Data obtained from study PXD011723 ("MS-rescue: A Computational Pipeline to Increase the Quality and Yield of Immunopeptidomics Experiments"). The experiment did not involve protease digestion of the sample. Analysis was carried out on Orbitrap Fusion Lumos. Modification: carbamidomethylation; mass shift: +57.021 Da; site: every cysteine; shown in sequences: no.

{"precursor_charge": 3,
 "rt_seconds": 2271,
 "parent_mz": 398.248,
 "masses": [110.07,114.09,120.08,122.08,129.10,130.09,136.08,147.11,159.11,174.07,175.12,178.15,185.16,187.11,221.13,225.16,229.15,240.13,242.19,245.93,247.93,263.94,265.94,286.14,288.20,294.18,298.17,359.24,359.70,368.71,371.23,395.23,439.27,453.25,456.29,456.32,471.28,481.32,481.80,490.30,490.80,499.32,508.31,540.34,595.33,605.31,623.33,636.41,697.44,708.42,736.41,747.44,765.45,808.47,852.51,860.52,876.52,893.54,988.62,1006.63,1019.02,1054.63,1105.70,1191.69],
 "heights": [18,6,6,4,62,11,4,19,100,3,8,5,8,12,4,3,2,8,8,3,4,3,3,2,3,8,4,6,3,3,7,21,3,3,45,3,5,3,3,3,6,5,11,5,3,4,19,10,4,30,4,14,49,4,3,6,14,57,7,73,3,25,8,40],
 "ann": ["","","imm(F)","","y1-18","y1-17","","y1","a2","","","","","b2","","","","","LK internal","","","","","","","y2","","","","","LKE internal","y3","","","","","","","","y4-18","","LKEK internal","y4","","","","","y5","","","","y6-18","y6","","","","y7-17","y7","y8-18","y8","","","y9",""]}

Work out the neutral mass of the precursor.
It comes to 1191.722 Da, via (m/z − 1.00728) × 3.

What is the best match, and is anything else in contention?
SVLKEKITFK [confident]